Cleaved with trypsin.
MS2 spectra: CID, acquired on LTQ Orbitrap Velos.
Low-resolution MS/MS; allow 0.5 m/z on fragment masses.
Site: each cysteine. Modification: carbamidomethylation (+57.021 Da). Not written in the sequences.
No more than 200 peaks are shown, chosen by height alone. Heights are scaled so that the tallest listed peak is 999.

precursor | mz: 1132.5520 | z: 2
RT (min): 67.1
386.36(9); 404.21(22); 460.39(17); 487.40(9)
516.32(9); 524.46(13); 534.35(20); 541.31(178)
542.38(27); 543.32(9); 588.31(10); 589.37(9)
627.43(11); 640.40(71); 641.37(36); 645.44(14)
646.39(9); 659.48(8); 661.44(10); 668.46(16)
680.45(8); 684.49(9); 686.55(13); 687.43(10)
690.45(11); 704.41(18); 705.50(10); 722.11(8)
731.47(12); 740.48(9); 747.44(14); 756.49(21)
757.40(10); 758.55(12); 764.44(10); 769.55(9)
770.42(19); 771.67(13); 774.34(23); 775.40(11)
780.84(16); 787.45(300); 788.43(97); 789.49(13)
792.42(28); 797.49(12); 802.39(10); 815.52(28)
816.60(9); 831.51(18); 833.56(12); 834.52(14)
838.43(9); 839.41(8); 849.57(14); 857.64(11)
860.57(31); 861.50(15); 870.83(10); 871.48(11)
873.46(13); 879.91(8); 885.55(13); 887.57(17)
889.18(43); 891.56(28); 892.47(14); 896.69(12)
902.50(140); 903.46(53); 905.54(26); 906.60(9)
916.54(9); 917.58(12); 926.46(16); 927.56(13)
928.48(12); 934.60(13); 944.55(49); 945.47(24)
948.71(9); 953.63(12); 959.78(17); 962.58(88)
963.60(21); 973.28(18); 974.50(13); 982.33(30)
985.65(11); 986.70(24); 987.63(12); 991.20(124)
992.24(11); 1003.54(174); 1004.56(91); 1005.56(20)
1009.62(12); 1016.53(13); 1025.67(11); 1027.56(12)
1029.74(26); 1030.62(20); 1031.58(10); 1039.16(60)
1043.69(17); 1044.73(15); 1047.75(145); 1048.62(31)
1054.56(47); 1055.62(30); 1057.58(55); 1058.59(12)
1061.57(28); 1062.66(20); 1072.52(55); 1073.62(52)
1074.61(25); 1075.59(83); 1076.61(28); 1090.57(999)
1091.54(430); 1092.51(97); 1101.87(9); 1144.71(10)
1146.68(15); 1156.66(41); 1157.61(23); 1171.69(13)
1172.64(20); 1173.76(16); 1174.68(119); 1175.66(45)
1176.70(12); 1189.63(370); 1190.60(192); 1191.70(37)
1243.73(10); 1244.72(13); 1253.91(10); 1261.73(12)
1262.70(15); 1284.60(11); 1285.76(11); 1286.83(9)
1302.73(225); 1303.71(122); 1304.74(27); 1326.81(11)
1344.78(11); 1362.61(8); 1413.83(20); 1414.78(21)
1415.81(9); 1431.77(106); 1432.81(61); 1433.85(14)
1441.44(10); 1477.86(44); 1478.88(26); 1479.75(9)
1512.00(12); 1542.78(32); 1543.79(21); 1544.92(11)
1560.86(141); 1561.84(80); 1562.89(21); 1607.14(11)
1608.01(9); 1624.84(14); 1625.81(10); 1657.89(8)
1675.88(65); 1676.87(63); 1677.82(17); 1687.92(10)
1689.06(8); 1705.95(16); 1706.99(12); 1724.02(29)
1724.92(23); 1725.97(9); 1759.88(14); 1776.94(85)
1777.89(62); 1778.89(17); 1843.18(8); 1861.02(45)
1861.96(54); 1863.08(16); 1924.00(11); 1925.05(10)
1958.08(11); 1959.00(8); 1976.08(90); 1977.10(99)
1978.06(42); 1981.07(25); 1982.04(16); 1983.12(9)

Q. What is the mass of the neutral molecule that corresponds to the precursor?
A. 2263.089 Da, i.e. (m/z − 1.00728) × 2.

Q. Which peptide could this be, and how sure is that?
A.
#1 GILGFTDEELVSTDFVHDNR, probability 99%

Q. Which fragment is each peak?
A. 404.21 = y3, 541.31 = y4, 542.38 = y4 isotope, 640.40 = y5, 641.37 = y5 isotope, 787.45 = y6, 788.43 = y6 isotope, 815.52 = b8-H2O, 816.60 = b8-H2O isotope, 889.18 = y15²⁺, 902.50 = y7, 903.46 = y7 isotope, 944.55 = b9-H2O, 962.58 = b9, 963.60 = b9 isotope, 991.20 = y17²⁺, 1003.54 = y8, 1004.56 = y8 isotope, 1047.75 = y18²⁺, 1057.58 = b10-H2O, 1058.59 = b10-H2O isotope, 1072.52 = y9-H2O, 1075.59 = b10, 1076.61 = b10 isotope, 1090.57 = y9, 1091.54 = y9 isotope, 1156.66 = b11-H2O, 1157.61 = b11-H2O isotope, 1174.68 = b11, 1175.66 = b11 isotope, 1189.63 = y10, 1190.60 = y10 isotope, 1302.73 = y11, 1303.71 = y11 isotope, 1413.83 = y12-H2O, 1414.78 = y12-NH3, 1415.81 = y12-NH3 isotope, 1431.77 = y12, 1432.81 = y12 isotope, 1477.86 = b14, 1478.88 = b14 isotope, 1542.78 = y13-H2O, 1560.86 = y13, 1561.84 = y13 isotope, 1675.88 = y14, 1676.87 = y14 isotope, 1724.02 = b16, 1724.92 = b16 isotope, 1776.94 = y15, 1777.89 = y15 isotope, 1861.02 = b17, 1861.96 = b17 isotope, 1976.08 = b18, 1977.10 = b18 isotope, 1981.07 = y17, 1982.04 = y17 isotope

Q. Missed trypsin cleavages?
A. None present.

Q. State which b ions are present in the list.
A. b9, b10, b11, b14, b16, b17 and b18.

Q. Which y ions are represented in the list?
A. y3, y4, y5, y6, y7, y8, y9, y10, y11, y12, y13, y14, y15, y17 and y18.